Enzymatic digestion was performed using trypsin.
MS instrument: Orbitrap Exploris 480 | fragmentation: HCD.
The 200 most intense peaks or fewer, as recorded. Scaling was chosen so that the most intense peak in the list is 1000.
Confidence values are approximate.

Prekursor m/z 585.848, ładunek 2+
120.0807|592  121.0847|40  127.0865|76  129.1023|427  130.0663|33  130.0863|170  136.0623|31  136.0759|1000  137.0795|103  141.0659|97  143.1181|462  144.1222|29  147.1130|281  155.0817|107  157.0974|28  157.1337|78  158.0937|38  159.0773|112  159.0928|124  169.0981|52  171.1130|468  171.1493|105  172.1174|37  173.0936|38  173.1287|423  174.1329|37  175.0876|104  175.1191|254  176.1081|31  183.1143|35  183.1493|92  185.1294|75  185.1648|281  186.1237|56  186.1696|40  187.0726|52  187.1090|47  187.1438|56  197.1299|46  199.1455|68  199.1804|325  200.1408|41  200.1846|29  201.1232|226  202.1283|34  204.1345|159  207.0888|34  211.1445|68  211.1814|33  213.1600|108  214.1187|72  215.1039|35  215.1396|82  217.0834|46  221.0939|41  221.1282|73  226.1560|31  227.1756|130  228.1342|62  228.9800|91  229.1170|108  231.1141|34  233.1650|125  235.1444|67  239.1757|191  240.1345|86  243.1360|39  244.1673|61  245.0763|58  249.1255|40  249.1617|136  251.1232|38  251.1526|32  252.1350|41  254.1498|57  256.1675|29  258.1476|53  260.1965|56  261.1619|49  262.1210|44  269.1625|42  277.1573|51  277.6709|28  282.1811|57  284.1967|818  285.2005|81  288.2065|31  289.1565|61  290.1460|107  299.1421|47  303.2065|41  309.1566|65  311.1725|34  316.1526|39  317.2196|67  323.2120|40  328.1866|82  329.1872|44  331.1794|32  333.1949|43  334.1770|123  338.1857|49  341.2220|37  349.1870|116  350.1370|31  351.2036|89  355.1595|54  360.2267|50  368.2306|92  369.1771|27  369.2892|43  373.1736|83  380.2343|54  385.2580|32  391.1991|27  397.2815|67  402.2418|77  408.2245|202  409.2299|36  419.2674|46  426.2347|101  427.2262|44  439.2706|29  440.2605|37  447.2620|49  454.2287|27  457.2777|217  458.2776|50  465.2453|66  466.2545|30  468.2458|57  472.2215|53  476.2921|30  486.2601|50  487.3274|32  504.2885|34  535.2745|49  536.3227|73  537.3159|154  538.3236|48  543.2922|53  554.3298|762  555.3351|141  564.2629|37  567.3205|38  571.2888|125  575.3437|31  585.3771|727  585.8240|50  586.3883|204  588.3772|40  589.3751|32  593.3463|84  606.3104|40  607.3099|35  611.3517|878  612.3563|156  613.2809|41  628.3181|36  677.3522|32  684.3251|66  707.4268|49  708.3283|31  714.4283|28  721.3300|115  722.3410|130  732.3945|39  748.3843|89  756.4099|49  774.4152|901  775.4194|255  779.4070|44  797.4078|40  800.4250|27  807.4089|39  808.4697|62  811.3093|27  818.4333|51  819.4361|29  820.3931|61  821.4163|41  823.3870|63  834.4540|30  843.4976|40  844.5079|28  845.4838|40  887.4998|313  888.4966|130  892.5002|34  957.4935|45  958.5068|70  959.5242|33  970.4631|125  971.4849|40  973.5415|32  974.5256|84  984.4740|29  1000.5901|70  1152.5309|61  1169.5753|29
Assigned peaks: 147.11 (y1) | 204.13 (y2) | 303.21 (y3) | 360.23 (y4) | 457.28 (y5) | 554.33 (y6) | 277.67 (y6++) | 611.35 (y7) | 774.42 (y8) | 887.50 (y9) | 1000.59 (y10) | 171.11 (b2) | 284.20 (b3) | 397.28 (b4) | 129.10 (y1-H2O) | 130.09 (y1-NH3) | 186.12 (y2-H2O) | 187.11 (y2-NH3) | 143.12 (a2) | 369.29 (a4) | 127.09 (int(GP-CO)) | 155.08 (int(GP)) | 157.10 (int(GV)) | 199.18 (int(IL-CO)) | 214.12 (int(GVG)) | 221.09 (int(YG)) | 227.18 (int(IL)) | 249.16 (int(LY-CO)) | 252.14 (int(GPP)) | 254.15 (int(PGV)) | 277.16 (int(LY)) | 309.16 (int(GPPG)) | 311.17 (int(PGVG)) | 334.18 (int(LYG)) | 351.20 (int(PPGV)) | 408.22 (int(PPGVG)) | 447.26 (int(LLYG)) | 136.08 (immonium Y) | 137.08 (immonium Y iso1) | 144.12 (a2 iso1) | 172.12 (b2 iso1) | 200.18 (int(IL-CO) iso1) | 285.20 (b3 iso1) | 409.23 (int(PPGVG) iso1) | 458.28 (y5 iso1) | 555.34 (y6 iso1) | 612.36 (y7 iso1) | 775.42 (y8 iso1) | 888.50 (y9 iso1)
Best hit: GILLYGPPGVGK
P(correct): 0.65
Runners-up: GLLLYGPPGVGK - 0.35
Measured neutral mass: 1169.681 Da